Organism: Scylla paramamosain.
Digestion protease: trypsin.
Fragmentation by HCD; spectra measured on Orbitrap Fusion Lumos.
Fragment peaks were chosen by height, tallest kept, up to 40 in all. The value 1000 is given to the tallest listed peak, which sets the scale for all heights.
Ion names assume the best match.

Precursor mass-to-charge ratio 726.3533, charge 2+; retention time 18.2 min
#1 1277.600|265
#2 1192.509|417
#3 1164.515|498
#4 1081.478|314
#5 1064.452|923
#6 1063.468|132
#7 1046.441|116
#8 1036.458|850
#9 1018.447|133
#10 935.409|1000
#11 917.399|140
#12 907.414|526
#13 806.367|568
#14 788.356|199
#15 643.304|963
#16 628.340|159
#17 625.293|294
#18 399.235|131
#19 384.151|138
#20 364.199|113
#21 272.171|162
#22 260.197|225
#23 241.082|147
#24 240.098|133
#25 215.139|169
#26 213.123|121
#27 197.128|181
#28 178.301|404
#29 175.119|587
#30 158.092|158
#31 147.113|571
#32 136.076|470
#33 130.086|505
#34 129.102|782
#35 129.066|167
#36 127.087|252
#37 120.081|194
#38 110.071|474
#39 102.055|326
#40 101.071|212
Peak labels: {"147.113": "y1", "260.197": "y2", "399.235": "b3", "643.304": "b5", "806.367": "b6", "935.409": "b7", "1064.452": "b8", "1192.509": "b9", "129.102": "y1-H2O", "130.086": "y1-NH3", "625.293": "b5-H2O", "788.356": "b6-H2O", "917.399": "b7-H2O", "1046.441": "b8-H2O", "102.055": "a1", "215.139": "a2", "907.414": "a7", "1036.458": "a8", "1164.515": "a9", "101.071": "Imm-Q", "136.076": "Imm-Y"}
Putative IDs:
* ELREDYEEQLK (99%)
Modified residues: none; Chemical formula: C62H98N16O24; Calculated monoisotopic mass: 1450.6940 Da; Error: -1.3 ppm; Cleavages seen: 7 of 10; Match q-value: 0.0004; Species: Scylla paramamosain; Observed mass: 1450.692 Da